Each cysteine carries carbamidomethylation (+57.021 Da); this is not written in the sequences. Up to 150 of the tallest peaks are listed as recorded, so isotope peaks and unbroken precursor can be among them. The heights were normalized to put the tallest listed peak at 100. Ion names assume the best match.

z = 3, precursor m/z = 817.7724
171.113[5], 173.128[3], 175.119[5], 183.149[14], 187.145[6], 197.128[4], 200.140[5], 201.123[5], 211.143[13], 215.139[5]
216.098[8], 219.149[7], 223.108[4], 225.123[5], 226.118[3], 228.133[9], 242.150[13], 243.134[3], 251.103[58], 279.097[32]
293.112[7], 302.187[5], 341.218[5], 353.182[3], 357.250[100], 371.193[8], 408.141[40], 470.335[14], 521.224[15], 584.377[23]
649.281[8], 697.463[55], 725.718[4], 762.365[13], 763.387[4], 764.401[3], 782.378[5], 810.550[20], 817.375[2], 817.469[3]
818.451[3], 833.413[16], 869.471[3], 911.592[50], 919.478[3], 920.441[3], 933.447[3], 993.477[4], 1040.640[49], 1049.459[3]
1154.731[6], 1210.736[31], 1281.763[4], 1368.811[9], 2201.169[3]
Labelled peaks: y3 357.25, y4 470.34, y5 584.38, y6 697.46, y7 810.55, y8 911.59, y9 1040.64, y11 1210.74, y12 1281.76, y13 1368.81, b2 279.10, b3 408.14, b4 521.22, b5 649.28, b6 762.37, b7 833.41, b8 920.44, a2 251.10, int. GL 171.11, int. IP-CO 183.15, int. TL-CO 187.15, int. TL-H2O 197.13, int. LN-CO 200.14, int. IP 211.14, int. TL 215.14, int. SAG 216.10, int. EL-H2O 225.12, int. LN 228.13, int. LQ 242.15, int. EL 243.13, int. YE 293.11, int. LLN 341.22, int. ELQ-H2O 353.18, int. ELQ 371.19
Proposed sequence: DYELQLASYSAGLETLLNIPIK
Confidence in the match: confident, 99%
Close rivals: none in contention
Modifications: none
Mass error: +0.4 ppm
Intensity explained: 89%
Species: Danio rerio
Residues the ladder does not order: D1-Y2, G12-L13, P20-K22

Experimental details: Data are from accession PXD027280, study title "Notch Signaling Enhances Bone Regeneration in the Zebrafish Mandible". The sample under study is from Danio rerio. Recorded for this sample: material: regenerating mandible tissue. The peptides result from digestion with trypsin. The mass spectrometer used for acquisition was Q Exactive HF. Fragment peaks have been charge-reduced to 1+ wherever their charge could be determined.